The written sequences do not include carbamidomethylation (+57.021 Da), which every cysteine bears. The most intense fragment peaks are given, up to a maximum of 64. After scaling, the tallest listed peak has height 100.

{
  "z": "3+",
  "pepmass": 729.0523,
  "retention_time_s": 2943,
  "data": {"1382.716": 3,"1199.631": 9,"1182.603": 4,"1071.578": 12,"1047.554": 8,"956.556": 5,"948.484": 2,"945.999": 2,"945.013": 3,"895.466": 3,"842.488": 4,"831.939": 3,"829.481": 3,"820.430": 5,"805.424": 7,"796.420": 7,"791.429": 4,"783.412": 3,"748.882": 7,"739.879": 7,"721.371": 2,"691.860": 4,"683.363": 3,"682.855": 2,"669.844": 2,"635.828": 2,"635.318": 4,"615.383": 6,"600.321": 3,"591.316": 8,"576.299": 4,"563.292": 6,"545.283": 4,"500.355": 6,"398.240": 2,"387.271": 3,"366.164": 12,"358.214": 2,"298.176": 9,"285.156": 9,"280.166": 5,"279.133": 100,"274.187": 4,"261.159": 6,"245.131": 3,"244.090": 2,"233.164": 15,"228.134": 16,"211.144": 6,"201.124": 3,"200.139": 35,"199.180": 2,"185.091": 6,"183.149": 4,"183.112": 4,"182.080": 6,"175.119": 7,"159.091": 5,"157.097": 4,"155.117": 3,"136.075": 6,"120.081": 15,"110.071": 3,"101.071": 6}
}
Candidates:
#1 NIGLGLDQHVPGHGTIPLSPY (very strong, 99%)
Mods: none
Elemental formula: C99H153N27O29
Monoisotopic mass: 2184.1328 Da
Backbone bonds with an ion: 12 of 20
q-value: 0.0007
Precursor neutral mass: 2184.135 Da
Peak assignments:
m/z 279.133: y2
m/z 200.139: a2
m/z 228.134: b2
m/z 366.164: y3
m/z 298.176: internal-PLS
m/z 285.156: b3
m/z 1047.554: b10
m/z 748.882: b15++
m/z 796.420: b16-H2O++
m/z 805.424: b16++
m/z 739.879: b15-H2O++
m/z 101.071: immonium Q
m/z 563.292: internal-PGHGTI
m/z 182.080: y1
m/z 185.091: internal-SP
m/z 136.075: immonium Y
m/z 211.144: internal-IP
m/z 280.166: internal-PLS-H2O
m/z 183.149: internal-IP-CO
m/z 183.112: internal-LS-H2O
m/z 157.097: internal-SP-CO
m/z 576.299: y5
m/z 683.363: b7
m/z 110.071: immonium H
m/z 201.124: internal-LS
m/z 948.484: b9
m/z 398.240: b4
m/z 244.090: internal-DQ
m/z 669.844: b13++

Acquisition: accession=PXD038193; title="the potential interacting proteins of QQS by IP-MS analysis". Species of origin: Arabidopsis thaliana. Recorded for this sample: material: anthers; time: flower stage 12-15; genotype: QQS overexpression (35S:QQS-Flag); extract: anti-FLAG immunoprecipitation. Proteolytic enzyme: trypsin. For these measurements the instrument was LTQ and fragmentation was done by HCD.